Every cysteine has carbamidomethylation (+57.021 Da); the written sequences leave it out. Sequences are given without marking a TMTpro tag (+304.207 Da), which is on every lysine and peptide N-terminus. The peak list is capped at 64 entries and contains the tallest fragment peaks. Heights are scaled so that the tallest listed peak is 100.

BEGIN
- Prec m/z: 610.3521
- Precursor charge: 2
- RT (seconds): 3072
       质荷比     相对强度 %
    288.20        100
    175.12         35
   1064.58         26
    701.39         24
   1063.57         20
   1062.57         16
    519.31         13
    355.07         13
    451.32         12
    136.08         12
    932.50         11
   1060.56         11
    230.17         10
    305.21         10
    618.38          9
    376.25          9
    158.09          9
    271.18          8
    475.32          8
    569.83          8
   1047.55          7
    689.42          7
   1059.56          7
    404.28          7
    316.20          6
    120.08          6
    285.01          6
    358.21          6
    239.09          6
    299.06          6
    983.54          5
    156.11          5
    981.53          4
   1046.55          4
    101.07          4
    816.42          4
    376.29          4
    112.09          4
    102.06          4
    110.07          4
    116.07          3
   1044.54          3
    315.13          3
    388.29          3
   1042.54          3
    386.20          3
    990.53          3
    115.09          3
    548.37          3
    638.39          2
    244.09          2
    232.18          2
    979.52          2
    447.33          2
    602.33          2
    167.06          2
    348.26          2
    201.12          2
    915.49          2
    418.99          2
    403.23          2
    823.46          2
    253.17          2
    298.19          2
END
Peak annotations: 175.12 -> y1, 288.20 -> y2, 403.23 -> y3, 602.33 -> y5, 701.39 -> y6, 816.42 -> y7, 404.28 -> b1, 519.31 -> b2, 618.38 -> b3, 689.42 -> b4, 932.50 -> b6, 158.09 -> y1-17, 271.18 -> y2-17, 386.20 -> y3-17, 376.29 -> a1, 244.09 -> int. QD, 315.13 -> int. AQD, 101.07 -> immonium Q, 112.09 -> immonium R-17, 305.21 -> cleaved tag
Putative peptide: VDVAQDLR
Match probability: 99%
Mods: only the fixed ones
Formula: C46[13C]7H91N13[15N]2O17
Theoretical neutral mass: 1218.6893 Da
Error: +0.3 ppm
Bonds covered: 7 of 7
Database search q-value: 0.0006
Measured neutral mass: 1218.690 Da
Order taken from the database: none

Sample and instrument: The sample under study is from Arabidopsis thaliana. Sample details: material: seedlings; medium: MS solid medium. The digesting enzyme was trypsin. The mass spectrometer used was Q Exactive HF, with HCD as the fragmentation method.